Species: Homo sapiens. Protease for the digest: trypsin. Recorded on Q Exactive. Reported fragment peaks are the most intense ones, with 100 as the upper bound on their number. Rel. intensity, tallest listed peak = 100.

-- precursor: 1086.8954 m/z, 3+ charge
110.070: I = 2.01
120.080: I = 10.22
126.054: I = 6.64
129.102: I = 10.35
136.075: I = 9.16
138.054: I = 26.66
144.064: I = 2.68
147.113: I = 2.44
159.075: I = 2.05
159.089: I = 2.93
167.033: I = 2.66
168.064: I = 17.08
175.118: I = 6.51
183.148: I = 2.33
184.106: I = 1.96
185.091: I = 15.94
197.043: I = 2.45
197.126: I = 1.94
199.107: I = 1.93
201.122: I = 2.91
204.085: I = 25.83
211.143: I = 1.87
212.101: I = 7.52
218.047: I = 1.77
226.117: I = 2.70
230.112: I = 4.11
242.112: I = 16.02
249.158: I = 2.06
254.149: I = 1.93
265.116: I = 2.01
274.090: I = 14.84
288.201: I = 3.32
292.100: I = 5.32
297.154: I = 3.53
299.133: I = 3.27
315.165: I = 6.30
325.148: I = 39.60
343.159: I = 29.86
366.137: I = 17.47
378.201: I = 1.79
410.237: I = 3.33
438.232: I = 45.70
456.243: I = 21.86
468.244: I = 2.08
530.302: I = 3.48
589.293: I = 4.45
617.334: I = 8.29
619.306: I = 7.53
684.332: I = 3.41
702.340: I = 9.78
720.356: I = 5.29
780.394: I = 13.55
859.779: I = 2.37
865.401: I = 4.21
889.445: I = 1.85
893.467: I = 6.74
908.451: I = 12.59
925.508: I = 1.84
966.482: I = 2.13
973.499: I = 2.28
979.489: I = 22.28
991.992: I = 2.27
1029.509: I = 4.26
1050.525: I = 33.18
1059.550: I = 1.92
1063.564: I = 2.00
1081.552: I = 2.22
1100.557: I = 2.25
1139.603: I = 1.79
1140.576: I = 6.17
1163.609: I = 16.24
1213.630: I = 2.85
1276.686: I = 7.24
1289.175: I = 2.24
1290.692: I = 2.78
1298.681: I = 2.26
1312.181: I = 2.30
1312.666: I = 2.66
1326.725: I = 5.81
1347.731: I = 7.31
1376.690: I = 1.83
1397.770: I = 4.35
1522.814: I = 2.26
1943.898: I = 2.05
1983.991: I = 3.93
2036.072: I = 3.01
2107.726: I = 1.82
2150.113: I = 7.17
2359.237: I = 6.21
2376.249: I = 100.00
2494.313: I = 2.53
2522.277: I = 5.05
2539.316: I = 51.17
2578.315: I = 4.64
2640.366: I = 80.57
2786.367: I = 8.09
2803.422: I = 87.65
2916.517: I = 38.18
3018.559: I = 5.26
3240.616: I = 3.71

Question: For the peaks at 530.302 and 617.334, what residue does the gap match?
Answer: The gap equals 87.032 and corresponds to serine (S), which has a residue mass of 87.032.

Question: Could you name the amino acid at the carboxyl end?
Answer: Arginine (R)

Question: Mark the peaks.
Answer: y1 +R 175.118, y5 530.302, y6 +S 617.334, y7 +Y 780.394, y8 +Q 908.451, y9 +A 979.489, y10 +A 1050.525, y11 +I 1163.609, y12 +L 1276.686, y13 +A 1347.731, y17^2 925.508, y21 2376.249, y22 +Y 2539.316, y23 +T 2640.366, y24 +Y 2803.422, y25 +L 2916.517, b2 +[Acetyl]-AA 185.091, b3 +G 242.112, b4 +T 343.159, b5 +L 456.243, b6 +Y 619.306, b7 +T 720.356, b17^2 991.992, b20^2 +LIA 1140.576, b25 2786.367, y21-NH3 2359.237, y22-NH3 2522.277, y23-NH3^2 1312.181, b4-H2O 325.148, b5-H2O 438.232, b7-H2O 702.340, b8-H2O 865.401, b23-H2O^2 1312.666, a4 315.165, int. GT 159.075, int. AGT-H2O 212.101, int. AGT 230.112, int. YT 265.116, int. TLY 378.201, Imm-F 120.080, Imm-Y 136.075, Imm-W 159.089

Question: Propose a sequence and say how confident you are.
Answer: [Acetyl]-AAGTLYTYPENWRAFKALIAAQYSGAQVR [very high]

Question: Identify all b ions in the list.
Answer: b2, b3, b4, b5, b6, b7, b17, b20 and b25.

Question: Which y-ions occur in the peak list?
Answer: y1, y5, y6, y7, y8, y9, y10, y11, y12, y13, y17, y21, y22, y23, y24 and y25.

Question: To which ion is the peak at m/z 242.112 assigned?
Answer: That's b3 at m/z 242.112, in other words the first 3 residues (AAG), charge 1+.

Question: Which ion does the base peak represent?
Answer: The ion y21 gives the peak at m/z 2376.249; it corresponds to the last 21 residues (PENWRAFKALIAAQYSGAQVR), charge 1+.